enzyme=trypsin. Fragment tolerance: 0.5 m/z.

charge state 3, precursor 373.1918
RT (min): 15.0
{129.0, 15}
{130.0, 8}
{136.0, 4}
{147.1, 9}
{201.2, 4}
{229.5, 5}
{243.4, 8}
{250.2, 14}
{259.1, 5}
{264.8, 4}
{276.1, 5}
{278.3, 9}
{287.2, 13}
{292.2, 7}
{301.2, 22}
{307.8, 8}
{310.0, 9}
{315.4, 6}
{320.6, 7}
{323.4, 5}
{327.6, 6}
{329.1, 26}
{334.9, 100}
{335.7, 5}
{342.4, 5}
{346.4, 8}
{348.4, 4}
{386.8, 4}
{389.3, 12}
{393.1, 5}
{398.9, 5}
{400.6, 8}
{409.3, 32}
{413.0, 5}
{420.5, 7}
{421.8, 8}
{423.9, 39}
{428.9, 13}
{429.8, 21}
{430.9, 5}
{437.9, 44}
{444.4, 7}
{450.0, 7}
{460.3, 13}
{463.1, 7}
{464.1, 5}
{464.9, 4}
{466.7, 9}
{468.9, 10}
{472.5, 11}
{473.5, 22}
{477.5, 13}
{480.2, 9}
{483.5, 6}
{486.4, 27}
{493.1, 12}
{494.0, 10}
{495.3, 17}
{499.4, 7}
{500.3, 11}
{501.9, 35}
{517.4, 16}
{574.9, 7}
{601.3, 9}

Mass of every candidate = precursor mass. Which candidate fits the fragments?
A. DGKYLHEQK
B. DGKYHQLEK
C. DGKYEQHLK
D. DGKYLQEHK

B
Match counts for b and y ions: 9 for A, 14 for B, 9 for C and 9 for D.

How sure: 0.99
Fragment assignments: {"334.9": "y8^3+", "501.9": "y8^2+", "409.3": "y6^2+", "486.4": "b8^2+", "473.5": "y7^2+", "301.2": "b3 or b5^2+", "517.4": "y4", "389.3": "y3", "147.1": "y1", "601.3": "b5", "421.8": "b7^2+", "136.0": "Y immonium"}